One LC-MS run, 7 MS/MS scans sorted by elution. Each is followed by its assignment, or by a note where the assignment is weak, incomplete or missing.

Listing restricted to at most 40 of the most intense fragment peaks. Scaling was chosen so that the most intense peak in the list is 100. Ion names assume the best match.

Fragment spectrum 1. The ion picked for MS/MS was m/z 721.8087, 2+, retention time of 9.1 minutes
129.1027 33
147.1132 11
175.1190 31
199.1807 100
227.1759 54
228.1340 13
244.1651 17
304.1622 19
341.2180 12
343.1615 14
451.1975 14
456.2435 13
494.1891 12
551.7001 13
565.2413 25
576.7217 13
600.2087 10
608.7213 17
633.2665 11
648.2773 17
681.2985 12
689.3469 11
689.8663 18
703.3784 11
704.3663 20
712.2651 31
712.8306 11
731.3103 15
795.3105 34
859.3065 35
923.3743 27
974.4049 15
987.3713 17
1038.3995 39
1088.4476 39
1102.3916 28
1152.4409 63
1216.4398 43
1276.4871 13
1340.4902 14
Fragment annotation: y1+ 175.1190, a2+ 199.1807, b2+ 227.1759, int. LN 228.1340, y2+ 304.1622, b3+ 341.2180, int. LND 343.1615, y3+ 451.1975, b4+ 456.2435, y7++ 494.1891, y8++ 551.7001, y4+ 565.2413, y9-CH4SO++ 576.7217, y9-NH3++ 600.2087, y9++ 608.7213, y6-CH4SO+ 795.3105, y6+ 859.3065, y7-CH4SO+ 923.3743, b8-H2O+ 974.4049, y7+ 987.3713, y8-CH4SO+ 1038.3995, y8+ 1102.3916, y9-CH4SO+ 1152.4409, y9+ 1216.4398
Best hit: ILNDQM(+31.99)MNM(+15.99)ER
Certainty: favoured
Not ruled out: ILNDQMM(+31.99)NM(+15.99)ER - outside chance
The peaks do not settle the modification site.

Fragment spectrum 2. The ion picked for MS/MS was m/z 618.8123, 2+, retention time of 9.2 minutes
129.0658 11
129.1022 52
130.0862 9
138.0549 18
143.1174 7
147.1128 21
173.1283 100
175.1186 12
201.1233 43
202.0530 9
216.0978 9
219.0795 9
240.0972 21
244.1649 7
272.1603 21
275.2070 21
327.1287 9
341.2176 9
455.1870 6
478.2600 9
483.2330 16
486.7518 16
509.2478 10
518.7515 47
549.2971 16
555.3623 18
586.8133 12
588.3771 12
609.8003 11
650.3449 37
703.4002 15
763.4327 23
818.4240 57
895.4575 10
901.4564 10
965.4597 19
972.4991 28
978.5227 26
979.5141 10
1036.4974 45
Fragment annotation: y1-H2O+ 129.1022, y1-NH3+ 130.0862, y1+ 147.1128, a2+ 173.1283, b2+ 201.1233, int. AM(+15.99) 219.0795, a3+ 244.1649, b3+ 272.1603, y2+ 275.2070, y8++ 483.2330, y9-CH4SO++ 486.7518, y9++ 518.7515, parent-CH4SO++ 586.8133, y5+ 588.3771, parent-H2O++ 609.8003, y6+ 703.4002, y7+ 818.4240, y8-CH4SO+ 901.4564, y8+ 965.4597, y9-CH4SO+ 972.4991, y9+ 1036.4974
Best hit: SIAM(+15.99)N(+0.98)DEAIKK
Certainty: secure
Not ruled out: none found
Intensity explained: 68%
Bond coverage: 7 of 10

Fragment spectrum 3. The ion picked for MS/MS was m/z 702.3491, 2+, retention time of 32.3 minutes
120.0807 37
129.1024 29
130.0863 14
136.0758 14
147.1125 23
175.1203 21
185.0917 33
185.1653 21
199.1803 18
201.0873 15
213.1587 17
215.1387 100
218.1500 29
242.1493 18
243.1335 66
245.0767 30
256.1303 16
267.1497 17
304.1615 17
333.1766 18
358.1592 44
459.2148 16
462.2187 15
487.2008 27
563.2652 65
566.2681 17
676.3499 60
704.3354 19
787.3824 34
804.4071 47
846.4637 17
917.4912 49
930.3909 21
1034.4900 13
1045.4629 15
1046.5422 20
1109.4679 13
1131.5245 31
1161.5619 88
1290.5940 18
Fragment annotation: y1-H2O+ 129.1024, y1-NH3+ 130.0863, y1+ 147.1125, a2+ 215.1387, y2+ 218.1500, int. LQ 242.1493, b2+ 243.1335, int. ED 245.0767, y3+ 333.1766, b3+ 358.1592, y4+ 462.2187, b4+ 487.2008, y5+ 563.2652, y6+ 676.3499, y7-NH3+ 787.3824, y7+ 804.4071, y8+ 917.4912, y9+ 1046.5422, y10+ 1161.5619, y11+ 1290.5940
Best hit: LEDELQITEDAK
Certainty: secure
Not ruled out: none found
Intensity explained: 67%
Bond coverage: 11 of 11

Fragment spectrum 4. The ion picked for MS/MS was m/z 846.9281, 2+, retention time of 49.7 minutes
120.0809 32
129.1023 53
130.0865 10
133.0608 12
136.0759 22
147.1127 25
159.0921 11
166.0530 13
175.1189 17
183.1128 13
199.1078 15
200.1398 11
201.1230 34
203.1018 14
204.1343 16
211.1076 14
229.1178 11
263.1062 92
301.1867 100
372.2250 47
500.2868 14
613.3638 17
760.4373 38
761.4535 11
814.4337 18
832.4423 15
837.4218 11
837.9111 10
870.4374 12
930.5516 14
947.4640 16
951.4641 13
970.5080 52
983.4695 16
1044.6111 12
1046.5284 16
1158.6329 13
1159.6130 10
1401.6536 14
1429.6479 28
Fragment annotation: y1-H2O+ 129.1023, y1-NH3+ 130.0865, y1+ 147.1127, b2-NH3+ 183.1128, b2+ 200.1398, y8-H2O+ 814.4337, y8+ 832.4423, parent-H2O++ 837.4218, parent-NH3++ 837.9111, y9+ 947.4640, y10+ 1046.5284, y11+ 1159.6130
Best hit: AKADM(+15.99)IVDGVADLTEK picked at isotope +1
Certainty: probable
Not ruled out: none found
Intensity explained: 23%
Bond coverage: 6 of 15

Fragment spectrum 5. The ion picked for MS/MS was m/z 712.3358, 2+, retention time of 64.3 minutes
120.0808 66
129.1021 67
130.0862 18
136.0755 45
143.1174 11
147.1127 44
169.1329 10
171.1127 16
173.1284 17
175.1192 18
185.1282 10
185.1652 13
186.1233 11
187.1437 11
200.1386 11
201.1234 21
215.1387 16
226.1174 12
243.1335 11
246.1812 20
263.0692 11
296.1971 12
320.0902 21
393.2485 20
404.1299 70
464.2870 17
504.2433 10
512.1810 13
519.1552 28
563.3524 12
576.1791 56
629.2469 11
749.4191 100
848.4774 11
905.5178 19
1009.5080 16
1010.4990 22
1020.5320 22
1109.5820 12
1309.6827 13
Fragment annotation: imm. F 120.0808, y1-H2O+ 129.1021, y1-NH3+ 130.0862, int. VA-CO 143.1174, y1+ 147.1127, int. VA 171.1127, y2+ 246.1812, int. M(+15.99)D 263.0692, int. M(+15.99)DG 320.0902, y3+ 393.2485, b3+ 404.1299, y4+ 464.2870, b5-CH4SO+ 512.1810, b4+ 519.1552, y5+ 563.3524, b5+ 576.1791, y7+ 749.4191, y8+ 848.4774, y9+ 905.5178, y10+ 1020.5320
Best hit: C(+39.99)LM(+15.99)DGVGEVAFVK
Certainty: favoured
Not ruled out: none found

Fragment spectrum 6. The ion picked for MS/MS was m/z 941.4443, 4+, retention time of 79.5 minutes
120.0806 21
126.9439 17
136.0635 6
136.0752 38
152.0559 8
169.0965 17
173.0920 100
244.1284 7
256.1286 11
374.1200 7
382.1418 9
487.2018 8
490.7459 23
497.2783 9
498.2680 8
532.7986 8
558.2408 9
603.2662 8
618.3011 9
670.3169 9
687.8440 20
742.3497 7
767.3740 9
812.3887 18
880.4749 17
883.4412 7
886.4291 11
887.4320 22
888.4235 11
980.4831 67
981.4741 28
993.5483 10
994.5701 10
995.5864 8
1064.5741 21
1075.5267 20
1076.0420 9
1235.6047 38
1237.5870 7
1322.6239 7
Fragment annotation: imm. F 120.0806, imm. Y 136.0752, int. PA 169.0965, int. PGT 256.1286, int. AYM(+15.99) 382.1418, y10++ 490.7459, y4+ 498.2680, y13++ 618.3011, y6+ 670.3169, b8+ 767.3740, y8+ 812.3887, b9+ 880.4749, y9+ 883.4412, y10+ 980.4831, b10+ 993.5483, b11+ 1064.5741, y13+ 1235.6047, y14+ 1322.6239
Best hit: VPAAGWGQILAYM(+15.99)AFC(+57.02)EVSQDQSPGTPAAAGDFGFK picked at isotope +2
Certainty: probable
Not ruled out: none found
Intensity explained: 50%
Bond coverage: 11 of 35

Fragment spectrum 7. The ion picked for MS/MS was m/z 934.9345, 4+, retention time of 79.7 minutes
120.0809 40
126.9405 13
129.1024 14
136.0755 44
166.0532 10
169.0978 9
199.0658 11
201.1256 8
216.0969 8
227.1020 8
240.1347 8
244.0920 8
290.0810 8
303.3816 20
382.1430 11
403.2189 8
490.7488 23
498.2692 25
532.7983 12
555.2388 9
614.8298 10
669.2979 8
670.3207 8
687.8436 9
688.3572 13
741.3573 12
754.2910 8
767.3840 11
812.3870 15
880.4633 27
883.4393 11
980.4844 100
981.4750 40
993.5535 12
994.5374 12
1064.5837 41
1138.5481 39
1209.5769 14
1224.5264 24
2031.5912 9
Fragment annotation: imm. F 120.0809, y1-H2O+ 129.1024, imm. Y 136.0755, int. PA 169.0978, int. SQ 216.0969, int. PAA 240.1347, int. QD 244.0920, int. C(+57.02)E 290.0810, int. AYM(+15.99) 382.1430, y10++ 490.7488, y4+ 498.2692, y6+ 670.3207, y7+ 741.3573, b8+ 767.3840, y8+ 812.3870, b9+ 880.4633, y9+ 883.4393, y10+ 980.4844, b10+ 993.5535, b11+ 1064.5837, y12+ 1138.5481, y13+ 1209.5769
Best hit: VPAAGWGQILAYM(+15.99)AFC(+57.02)EVSQDQSAGTPAAAGDFGFK picked at isotope +2
Certainty: outside chance
Not ruled out: VPAAGWGQILAYM(+15.99)AFC(+57.02)EVSQ(+0.98)DQSAGTPAAAGDFGFK picked at isotope +1 - outside chance; VPAAGWGQILAYM(+15.99)AFC(+57.02)EVSQDQ(+0.98)SAGTPAAAGDFGFK picked at isotope +1 - outside chance
Deamidation and a 13C precursor both add about 1 Da.

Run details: The enzyme used for digestion was trypsin. Frag. method: HCD.